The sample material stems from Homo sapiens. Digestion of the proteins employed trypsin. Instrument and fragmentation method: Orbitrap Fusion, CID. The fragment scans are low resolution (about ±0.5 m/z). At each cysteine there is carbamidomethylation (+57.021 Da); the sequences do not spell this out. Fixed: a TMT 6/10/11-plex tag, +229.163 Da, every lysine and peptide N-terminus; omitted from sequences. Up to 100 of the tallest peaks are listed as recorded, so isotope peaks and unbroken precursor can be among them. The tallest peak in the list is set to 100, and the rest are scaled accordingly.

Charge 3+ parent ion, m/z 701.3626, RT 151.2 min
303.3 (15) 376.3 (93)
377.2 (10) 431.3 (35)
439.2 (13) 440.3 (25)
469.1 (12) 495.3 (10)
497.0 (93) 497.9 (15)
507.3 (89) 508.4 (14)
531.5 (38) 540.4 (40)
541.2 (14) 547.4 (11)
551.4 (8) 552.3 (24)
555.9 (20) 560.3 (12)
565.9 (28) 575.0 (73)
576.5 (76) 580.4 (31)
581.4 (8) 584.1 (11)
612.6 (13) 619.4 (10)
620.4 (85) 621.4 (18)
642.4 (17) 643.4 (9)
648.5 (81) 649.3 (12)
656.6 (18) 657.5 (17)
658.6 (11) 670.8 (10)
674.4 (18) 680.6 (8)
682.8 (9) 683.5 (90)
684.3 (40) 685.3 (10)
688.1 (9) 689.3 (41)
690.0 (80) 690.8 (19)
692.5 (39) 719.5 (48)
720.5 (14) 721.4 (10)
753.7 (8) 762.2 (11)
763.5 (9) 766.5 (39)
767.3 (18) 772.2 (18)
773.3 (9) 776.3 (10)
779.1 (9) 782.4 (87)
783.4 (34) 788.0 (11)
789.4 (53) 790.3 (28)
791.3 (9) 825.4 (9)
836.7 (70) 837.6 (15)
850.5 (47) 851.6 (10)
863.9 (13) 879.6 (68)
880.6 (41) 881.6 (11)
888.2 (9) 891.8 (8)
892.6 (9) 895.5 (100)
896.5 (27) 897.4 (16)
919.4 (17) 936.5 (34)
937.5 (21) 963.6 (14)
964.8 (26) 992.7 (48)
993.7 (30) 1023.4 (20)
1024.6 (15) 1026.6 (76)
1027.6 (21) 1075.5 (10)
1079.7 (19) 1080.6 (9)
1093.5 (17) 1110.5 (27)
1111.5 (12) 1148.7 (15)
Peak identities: 303.3 = y2+ +QR, 431.3 = y3+ +Q, 560.3 = y4+ +E, 674.4 = y5+ +N, 789.4 = y6+ +D, 936.5 = y7+ +F, 469.1 = y7++, 1023.4 = y8+ +S, 1110.5 = y9+ +S, 555.9 = y9++, 612.6 = y10++ +L, 766.5 = b4+, 879.6 = b5+ +I, 992.7 = b6+ +L, 1079.7 = b7+ +S, 540.4 = b7++, 584.1 = b8++ +S, 772.2 = b11++ +FDN, 836.7 = b12++ +E, 964.8 = b14++ +QQ, 619.4 = b3-H2O+, 531.5 = b7-H2O++, 575.0 = b8-H2O++, 648.5 = b9-H2O++, 767.3 = b4+ M+1, 790.3 = y6+ M+1, 880.6 = b5+ M+1, 937.5 = y7+ M+1, 993.7 = b6+ M+1, 1024.6 = y8+ M+1, 1080.6 = b7+ M+1, 1111.5 = y9+ M+1
First choice: FLFEILSSFDNEQQR
Confidence in the match: 99%
Other contenders: none close
Mods: only the fixed ones; Monoisotopic mass: 2101.0683 Da; Explained intensity: 35%; Cleavages seen: 11 of 14; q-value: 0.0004; Residues the ladder does not order: F1-E4